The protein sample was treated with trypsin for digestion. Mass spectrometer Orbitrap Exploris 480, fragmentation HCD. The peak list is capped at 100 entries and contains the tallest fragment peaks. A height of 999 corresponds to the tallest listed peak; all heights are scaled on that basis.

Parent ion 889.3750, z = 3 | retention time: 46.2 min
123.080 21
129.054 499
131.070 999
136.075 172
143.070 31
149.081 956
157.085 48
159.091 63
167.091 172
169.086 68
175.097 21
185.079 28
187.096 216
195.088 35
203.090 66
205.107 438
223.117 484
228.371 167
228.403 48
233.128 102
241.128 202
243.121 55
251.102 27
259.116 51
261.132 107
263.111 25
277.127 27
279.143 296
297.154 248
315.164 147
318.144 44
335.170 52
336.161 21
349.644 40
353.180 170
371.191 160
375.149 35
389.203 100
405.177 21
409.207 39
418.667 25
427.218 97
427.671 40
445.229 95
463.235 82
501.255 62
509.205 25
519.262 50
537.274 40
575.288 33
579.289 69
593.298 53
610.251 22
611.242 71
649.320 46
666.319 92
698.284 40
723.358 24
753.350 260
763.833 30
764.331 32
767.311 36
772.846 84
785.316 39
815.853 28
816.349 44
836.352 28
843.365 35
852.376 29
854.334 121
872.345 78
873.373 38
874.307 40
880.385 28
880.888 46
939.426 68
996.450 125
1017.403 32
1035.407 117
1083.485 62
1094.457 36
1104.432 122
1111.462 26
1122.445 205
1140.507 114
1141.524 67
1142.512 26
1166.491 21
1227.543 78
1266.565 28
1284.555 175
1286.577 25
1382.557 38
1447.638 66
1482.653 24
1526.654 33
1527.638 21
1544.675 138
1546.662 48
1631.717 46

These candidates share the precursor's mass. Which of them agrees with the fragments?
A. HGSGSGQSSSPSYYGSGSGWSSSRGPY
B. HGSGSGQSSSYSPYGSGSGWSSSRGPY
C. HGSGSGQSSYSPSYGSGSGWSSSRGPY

Choice B, HGSGSGQSSSYSPYGSGSGWSSSRGPY. Matched b and y ion counts: 19 for A, 25 for B and 21 for C.

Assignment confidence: 99%
Marked peaks:
immonium Y	136.075
immonium W	159.091
a2	167.091
b2	195.088
y3-H2O	318.144
y3	336.161
b8²⁺	349.644
int. SPYG	405.177
b10-H2O²⁺	427.671
b11-H2O²⁺	509.205
y5	579.289
b13²⁺	610.251
b7	611.242
y6	666.319
b8	698.284
y7	753.350
y15-H2O²⁺	763.833
y15-NH3²⁺	764.331
b9-H2O	767.311
y15²⁺	772.846
b9	785.316
y16²⁺	816.349
b10-H2O	854.334
b10	872.345
y8	939.426
y9	996.450
b11-H2O	1017.403
b11	1035.407
y10	1083.485
b12-H2O	1104.432
b12	1122.445
y11	1140.507
y12	1227.543
y13-H2O	1266.565
y13	1284.555
b14	1382.557
y14	1447.638
y15-H2O	1526.654
y15-NH3	1527.638
y15	1544.675
y16	1631.717